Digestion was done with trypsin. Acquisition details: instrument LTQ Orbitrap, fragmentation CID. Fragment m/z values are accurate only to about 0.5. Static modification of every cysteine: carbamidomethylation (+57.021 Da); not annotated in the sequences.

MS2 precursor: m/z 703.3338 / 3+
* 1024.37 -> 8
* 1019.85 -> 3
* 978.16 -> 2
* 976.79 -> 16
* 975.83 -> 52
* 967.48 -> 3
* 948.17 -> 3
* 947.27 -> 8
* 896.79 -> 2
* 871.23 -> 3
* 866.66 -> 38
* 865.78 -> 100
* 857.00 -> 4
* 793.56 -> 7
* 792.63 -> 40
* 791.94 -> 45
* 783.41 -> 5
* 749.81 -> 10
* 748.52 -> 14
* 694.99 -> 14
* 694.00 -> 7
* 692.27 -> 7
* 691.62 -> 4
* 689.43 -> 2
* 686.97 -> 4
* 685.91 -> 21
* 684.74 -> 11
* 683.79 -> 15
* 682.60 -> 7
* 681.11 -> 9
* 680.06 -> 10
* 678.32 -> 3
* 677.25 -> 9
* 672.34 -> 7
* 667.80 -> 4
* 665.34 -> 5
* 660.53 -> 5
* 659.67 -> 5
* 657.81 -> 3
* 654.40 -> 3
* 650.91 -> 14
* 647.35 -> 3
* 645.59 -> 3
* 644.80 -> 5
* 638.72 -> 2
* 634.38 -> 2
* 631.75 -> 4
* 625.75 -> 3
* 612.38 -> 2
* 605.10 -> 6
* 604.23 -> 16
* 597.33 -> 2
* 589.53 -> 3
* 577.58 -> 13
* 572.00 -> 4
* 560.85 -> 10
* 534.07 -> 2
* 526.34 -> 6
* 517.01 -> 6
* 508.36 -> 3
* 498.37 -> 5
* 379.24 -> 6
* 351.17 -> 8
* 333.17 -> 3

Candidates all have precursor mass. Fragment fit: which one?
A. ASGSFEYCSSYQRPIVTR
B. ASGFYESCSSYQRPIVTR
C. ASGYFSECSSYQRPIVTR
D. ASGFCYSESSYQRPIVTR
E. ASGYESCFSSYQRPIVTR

C fits best. b and y ions with a match: 6 for A, 8 for B, 11 for C, 7 for D and 9 for E.

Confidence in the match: very strong, 99%
Annotation:
m/z 379.24: b4
m/z 526.34: b5
m/z 577.58: y14(3+)
m/z 604.23: y10(2+)
m/z 650.91: y16(3+)
m/z 680.06: y17(3+)
m/z 683.79: y11(2+)
m/z 748.52: y12(2+)
m/z 791.94: y13(2+)
m/z 865.78: y14(2+)
m/z 975.83: y16(2+)